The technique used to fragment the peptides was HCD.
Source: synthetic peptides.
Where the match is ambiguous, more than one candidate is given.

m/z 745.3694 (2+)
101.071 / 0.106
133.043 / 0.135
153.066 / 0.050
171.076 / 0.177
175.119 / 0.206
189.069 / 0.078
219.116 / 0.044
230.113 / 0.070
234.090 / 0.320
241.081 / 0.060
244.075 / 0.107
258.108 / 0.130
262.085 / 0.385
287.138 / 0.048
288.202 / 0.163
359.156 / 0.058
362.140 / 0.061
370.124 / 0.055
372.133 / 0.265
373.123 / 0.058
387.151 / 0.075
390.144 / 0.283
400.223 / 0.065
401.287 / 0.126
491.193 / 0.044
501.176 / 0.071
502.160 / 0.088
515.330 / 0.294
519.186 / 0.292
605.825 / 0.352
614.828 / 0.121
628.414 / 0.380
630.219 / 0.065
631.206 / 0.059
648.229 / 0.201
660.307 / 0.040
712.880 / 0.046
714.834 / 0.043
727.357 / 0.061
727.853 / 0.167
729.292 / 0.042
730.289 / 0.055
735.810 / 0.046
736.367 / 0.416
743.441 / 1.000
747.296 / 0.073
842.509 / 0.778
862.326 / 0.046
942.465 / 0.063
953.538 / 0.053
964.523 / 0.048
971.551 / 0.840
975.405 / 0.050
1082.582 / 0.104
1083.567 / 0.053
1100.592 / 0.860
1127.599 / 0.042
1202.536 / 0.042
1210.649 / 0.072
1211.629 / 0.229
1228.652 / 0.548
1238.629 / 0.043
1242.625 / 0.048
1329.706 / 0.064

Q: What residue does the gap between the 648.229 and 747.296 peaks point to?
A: Peak-to-peak difference 99.067; matches valine (V), residue mass 99.068.

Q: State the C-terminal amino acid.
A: Arginine, i.e. R.

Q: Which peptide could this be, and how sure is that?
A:
#1 C[+57.0215]TQEEVDLNLLR (almost certain)

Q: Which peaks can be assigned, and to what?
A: {"imm. Q": 101.07, "a1": 133.04, "y1": 175.12, "int(TQ)": 230.11, "a2": 234.09, "b2-H2O": 244.08, "int(QE)": 258.11, "b2": 262.09, "y2": 288.20, "int(TQE)": 359.16, "b3-H2O": 372.13, "int(QEE)": 387.15, "b3": 390.14, "y3": 401.29, "a4": 491.19, "b4-H2O": 501.18, "b4-NH3": 502.16, "y4": 515.33, "b4": 519.19, "y10-H2O++": 605.83, "y10++": 614.83, "y5": 628.41, "b5-H2O": 630.22, "b5-NH3": 631.21, "b5": 648.23, "b6-H2O": 729.29, "p-H2O++": 736.37, "y6": 743.44, "b6": 747.30, "y7": 842.51, "b7": 862.33, "y8-H2O": 953.54, "y8": 971.55, "b8": 975.41, "y9-H2O": 1082.58, "y9-NH3": 1083.57, "y9": 1100.59, "b10": 1202.54, "y10-H2O": 1210.65, "y10-NH3": 1211.63, "y10": 1228.65, "y11": 1329.71}